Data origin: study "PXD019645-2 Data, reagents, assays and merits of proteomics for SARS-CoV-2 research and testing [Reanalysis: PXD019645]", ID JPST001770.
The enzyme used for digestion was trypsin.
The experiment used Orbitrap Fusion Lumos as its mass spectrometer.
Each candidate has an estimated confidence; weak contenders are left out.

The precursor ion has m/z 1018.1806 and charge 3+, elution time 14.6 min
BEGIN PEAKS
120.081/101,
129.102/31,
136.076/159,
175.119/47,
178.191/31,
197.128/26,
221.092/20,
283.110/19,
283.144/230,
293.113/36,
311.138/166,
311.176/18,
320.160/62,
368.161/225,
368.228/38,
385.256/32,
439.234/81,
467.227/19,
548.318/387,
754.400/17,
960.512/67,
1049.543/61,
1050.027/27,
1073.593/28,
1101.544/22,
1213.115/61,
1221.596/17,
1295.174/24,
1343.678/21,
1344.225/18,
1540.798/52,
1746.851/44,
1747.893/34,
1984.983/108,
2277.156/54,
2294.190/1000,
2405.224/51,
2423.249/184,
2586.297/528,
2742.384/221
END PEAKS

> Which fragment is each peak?
175.119 [y(1)+], 385.256 [y(3)+], 548.318 [y(4)+], 960.512 [y(8)+], 1073.593 [y(9)+], 1540.798 [y(14)+], 1984.983 [y(17)+], 1049.543 [y(18)++], 2294.190 [y(20)+], 2423.249 [y(21)+], 2586.297 [y(22)+], 2742.384 [y(24)+], 311.138 [b(2)+], 368.161 [b(3)+], 467.227 [b(4)+], 368.228 [y(3)-NH3+], 2277.156 [y(20)-NH3+], 2405.224 [y(21)-H2O+], 283.144 [a(2)+], 439.234 [a(4)+], 197.128 [int(PV)], 221.092 [int(YG)], 293.113 [int(YE)], 320.160 [int(YGV)], 754.400 [int(PVIC[Carbamidomethyl]QR)], 120.081 [imm. F], 136.076 [imm. Y]

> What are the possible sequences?
FYGVYEPVIC[Carbamidomethyl]QRPGPSELPLSDYPLR (99%)

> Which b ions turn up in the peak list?
b2, b3 and b4.

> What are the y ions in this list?
y1, y3, y4, y8, y9, y14, y17, y18, y20, y21, y22 and y24.

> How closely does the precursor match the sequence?
We calculate m/z 1018.1794, so the error is +1.2 ppm.

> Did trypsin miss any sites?
The peptide contains none.